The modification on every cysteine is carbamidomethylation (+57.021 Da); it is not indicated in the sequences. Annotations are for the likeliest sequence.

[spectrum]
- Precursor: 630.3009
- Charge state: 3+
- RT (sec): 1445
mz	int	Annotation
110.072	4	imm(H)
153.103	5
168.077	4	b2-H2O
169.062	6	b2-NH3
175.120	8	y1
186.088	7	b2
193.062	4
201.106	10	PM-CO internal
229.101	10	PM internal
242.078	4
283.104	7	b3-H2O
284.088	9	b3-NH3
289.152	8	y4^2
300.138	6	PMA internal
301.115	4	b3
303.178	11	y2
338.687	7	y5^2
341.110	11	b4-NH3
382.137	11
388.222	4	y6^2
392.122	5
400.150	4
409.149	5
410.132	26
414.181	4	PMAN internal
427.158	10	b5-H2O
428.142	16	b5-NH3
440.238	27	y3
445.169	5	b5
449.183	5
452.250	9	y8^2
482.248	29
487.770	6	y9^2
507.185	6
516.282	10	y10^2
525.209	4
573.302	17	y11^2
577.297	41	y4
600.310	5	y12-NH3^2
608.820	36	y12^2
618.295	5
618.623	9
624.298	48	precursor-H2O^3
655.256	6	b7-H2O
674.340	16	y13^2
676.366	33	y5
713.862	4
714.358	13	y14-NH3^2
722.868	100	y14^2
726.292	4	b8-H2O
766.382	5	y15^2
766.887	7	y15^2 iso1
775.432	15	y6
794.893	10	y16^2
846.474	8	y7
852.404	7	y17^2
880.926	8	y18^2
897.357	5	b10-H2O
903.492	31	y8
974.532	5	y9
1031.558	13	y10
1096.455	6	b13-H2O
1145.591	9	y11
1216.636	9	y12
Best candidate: QGDGSPMANGAGAVVHHQR [99%]
Monoisotopic mass: 1887.8758 Da; Precursor mass error: +2.7 ppm; Share of listed intensity explained: 84%; Source protein: Epsin-3 (EPN3, Q9H201); Organism: Homo sapiens; Measured neutral mass: 1887.881 Da; Stretches of unproven order: none

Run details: The sample was obtained from Homo sapiens. The experiment used HCD for fragmentation.